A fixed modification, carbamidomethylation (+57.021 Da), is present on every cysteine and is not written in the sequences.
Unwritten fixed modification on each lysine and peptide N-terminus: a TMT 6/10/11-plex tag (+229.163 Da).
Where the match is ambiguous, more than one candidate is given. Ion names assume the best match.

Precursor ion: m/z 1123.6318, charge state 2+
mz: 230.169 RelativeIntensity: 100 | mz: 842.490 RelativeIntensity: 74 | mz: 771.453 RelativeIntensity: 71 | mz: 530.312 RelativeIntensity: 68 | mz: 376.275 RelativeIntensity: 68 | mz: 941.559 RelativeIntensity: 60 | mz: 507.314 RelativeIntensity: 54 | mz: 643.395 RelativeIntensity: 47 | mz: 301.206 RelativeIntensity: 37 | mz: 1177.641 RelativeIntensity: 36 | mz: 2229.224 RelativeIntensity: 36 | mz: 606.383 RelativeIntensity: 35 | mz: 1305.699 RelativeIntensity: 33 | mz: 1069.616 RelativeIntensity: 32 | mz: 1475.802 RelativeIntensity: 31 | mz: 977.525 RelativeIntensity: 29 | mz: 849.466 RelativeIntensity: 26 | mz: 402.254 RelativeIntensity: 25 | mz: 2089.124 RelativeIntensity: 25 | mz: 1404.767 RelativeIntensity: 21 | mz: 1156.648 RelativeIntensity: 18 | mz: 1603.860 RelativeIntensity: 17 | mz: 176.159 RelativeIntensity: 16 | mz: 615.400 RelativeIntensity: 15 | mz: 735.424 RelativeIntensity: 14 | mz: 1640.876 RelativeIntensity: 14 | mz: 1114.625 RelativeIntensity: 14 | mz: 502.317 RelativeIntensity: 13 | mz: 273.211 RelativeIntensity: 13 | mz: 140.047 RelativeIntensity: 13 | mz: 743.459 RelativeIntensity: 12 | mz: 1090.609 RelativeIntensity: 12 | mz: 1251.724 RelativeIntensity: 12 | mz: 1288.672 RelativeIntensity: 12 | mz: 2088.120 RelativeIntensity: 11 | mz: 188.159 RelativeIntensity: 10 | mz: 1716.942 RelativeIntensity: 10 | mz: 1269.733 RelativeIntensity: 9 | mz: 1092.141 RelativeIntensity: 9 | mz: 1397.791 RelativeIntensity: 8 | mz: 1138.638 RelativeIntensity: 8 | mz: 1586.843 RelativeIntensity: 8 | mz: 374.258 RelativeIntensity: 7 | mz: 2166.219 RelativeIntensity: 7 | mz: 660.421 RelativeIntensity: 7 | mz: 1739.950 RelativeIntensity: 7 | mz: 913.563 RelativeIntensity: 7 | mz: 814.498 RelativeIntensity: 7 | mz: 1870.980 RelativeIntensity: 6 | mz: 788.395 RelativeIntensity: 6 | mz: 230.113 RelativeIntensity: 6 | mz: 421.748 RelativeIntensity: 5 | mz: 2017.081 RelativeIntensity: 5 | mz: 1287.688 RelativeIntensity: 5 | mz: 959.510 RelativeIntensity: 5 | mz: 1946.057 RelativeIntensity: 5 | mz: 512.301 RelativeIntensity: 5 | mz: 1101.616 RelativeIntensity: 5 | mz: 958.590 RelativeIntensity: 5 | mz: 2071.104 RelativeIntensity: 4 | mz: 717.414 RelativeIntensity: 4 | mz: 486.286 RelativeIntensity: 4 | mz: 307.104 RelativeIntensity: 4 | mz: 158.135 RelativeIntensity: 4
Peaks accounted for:
ion	m/z
y1	376.275
y2	507.314
y3	606.383
y4	735.424
y5	849.466
y6	977.525
y7	1090.609
y8	1177.641
y9	1305.699
y10	1404.767
y11	1475.802
y12	1603.860
y13	1716.942
y15	1946.057
b1	301.206
b2	402.254
b3	530.312
b4	643.395
b5	771.453
b6	842.490
b7	941.559
b8	1069.616
b9	1156.648
b10	1269.733
b11	1397.791
b13	1640.876
b14	1739.950
b15	1870.980
y4-H2O	717.414
y6-H2O	959.510
y9-H2O	1287.688
y9-NH3	1288.672
y12-NH3	1586.843
b3-H2O	512.301
b9-H2O	1138.638
b10-H2O	1251.724
a1	273.211
a2	374.258
a3	502.317
a4	615.400
a5	743.459
a6	814.498
a7	913.563
p-H2O++	1114.625
int(TQ)	230.113
tag ion	230.169
Likeliest peptide: ATQLQAVQSIQNEVMK, 99%
Modified residues: only the fixed ones | Formula: C91[13C]8H170N24[15N]2O30S | Theoretical neutral mass: 2245.2506 Da | Mass error: -0.7 ppm | Intensity explained: 86% | Bond coverage: 15 of 15 | Neutral mass: 2245.249 Da

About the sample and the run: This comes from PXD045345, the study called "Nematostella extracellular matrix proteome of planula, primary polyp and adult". The analysed material came from Nematostella vectensis. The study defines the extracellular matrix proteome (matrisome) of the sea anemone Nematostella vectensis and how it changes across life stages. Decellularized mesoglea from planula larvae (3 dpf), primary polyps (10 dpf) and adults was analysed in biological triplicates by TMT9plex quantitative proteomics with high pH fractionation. The sample: material: decellularized mesoglea (extracellular matrix). Protease: trypsin. Analysis was carried out on Q Exactive.